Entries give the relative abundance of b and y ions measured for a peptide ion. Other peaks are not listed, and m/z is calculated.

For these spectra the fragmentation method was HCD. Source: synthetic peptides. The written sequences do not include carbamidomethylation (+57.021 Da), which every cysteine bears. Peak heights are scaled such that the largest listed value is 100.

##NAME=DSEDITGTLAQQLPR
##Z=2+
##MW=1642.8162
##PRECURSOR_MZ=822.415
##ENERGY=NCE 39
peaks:
175.119=22 [y1]
203.066=33 [b2]
272.172=57 [y2]
332.109=31 [b3]
385.256=15 [y3]
447.136=47 [b4]
513.314=12 [y4]
560.220=4 [b5]
641.373=19 [y5]
712.410=48 [y6]
825.494=23 [y7]
926.542=21 [y8]
983.563=74 [y9]
1084.611=100 [y10]
1197.695=9 [y11]
1312.722=8 [y12]
$$$$

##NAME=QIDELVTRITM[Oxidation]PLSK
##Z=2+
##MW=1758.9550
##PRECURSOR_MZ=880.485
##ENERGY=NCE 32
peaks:
147.113=35 [y1]
234.145=73 [y2]
242.150=30 [b2]
444.282=100 [y4]
486.219=9 [b4]
591.317=10 [y5]
702.400=17 [y12++]
1068.605=12 [b9]
1169.652=12 [b10]
1316.688=45 [b11]
$$$$

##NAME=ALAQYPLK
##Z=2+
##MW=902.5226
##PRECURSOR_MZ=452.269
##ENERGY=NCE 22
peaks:
147.113=3 [y1]
185.128=35 [b2]
256.166=4 [b3]
260.197=1 [y2]
324.689=1 [y5++]
357.250=7 [y3]
360.208=6 [y6++]
384.224=2 [b4]
416.750=11 [y7++]
520.313=10 [y4]
547.287=1 [b5]
644.340=1 [b6]
648.372=13 [y5]
719.409=100 [y6]
757.424=1 [b7]
832.493=3 [y7]
$$$$

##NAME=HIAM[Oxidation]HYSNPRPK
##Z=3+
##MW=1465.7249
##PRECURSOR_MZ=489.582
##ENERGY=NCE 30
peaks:
147.113=15 [y1]
251.150=21 [b2]
303.644=51 [b5++]
385.176=17 [b6++]
485.714=11 [b8++]
497.319=17 [y4]
499.762=13 [y8++]
606.282=32 [b5]
608.798=15 [y10++]
611.362=16 [y5]
665.340=15 [y11++]
698.394=100 [y6]
861.458=34 [y7]
$$$$

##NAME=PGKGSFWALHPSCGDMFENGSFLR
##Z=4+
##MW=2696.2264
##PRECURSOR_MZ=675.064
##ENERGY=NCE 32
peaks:
155.081=21 [b2]
175.119=66 [y1]
214.119=4 [b5++]
283.176=22 [b3]
288.203=17 [y2]
340.198=6 [b4]
416.211=3 [b8++]
427.230=5 [b5]
435.271=27 [y3]
522.303=25 [y4]
533.245=8 [b15+++]
541.283=7 [b10++]
574.298=11 [b6]
579.325=61 [y5]
633.325=6 [b12++]
693.368=100 [y6]
713.340=6 [b13++]
741.851=7 [b14++]
760.378=11 [b7]
799.364=79 [b15++]
822.410=54 [y7]
831.415=13 [b8]
864.885=22 [b16++]
944.499=15 [b9]
969.479=16 [y8]
1081.558=23 [b10]
$$$$

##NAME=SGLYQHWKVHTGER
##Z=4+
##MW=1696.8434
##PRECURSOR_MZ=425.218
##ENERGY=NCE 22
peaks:
145.061=16 [b2]
175.119=2 [y1]
181.095=1 [y3++]
231.619=3 [y4++]
258.145=6 [b3]
300.148=4 [y5++]
304.162=1 [y2]
334.171=1 [b8+++]
338.182=1 [y8+++]
343.666=1 [b6++]
349.683=2 [y6++]
361.183=3 [y3]
383.869=5 [y9+++]
412.881=1 [b10+++]
413.730=3 [y7++]
426.555=7 [y10+++]
446.563=1 [b11+++]
462.231=6 [y4]
480.909=92 [y11+++]
500.754=1 [b8++]
506.770=9 [y8++]
508.585=1 [b13+++]
518.604=94 [y12+++]
537.611=100 [y13+++]
549.267=1 [b5]
575.299=12 [y9++]
599.290=3 [y5]
618.817=1 [b10++]
639.329=3 [y10++]
686.326=1 [b6]
698.358=1 [y6]
720.860=4 [y11++]
826.453=1 [y7]
1012.532=1 [y8]
$$$$

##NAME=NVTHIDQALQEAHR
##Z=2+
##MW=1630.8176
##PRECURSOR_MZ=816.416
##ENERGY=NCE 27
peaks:
175.119=19 [y1]
214.119=14 [b2]
312.178=10 [y2]
315.166=6 [b3]
383.215=18 [y3]
440.220=4 [b8++]
452.225=38 [b4]
512.258=13 [y4]
565.309=30 [b5]
640.316=16 [y5]
659.337=79 [y11++]
680.336=19 [b6]
709.860=100 [y12++]
753.400=17 [y6]
759.395=6 [y13++]
808.395=79 [b7]
824.437=22 [y7]
879.432=11 [b8]
952.496=30 [y8]
992.516=9 [b9]
1067.523=86 [y9]
1120.575=5 [b10]
1180.607=46 [y10]
1249.617=8 [b11]
1317.666=19 [y11]
1320.654=5 [b12]
1418.714=14 [y12]
1457.713=8 [b13]
$$$$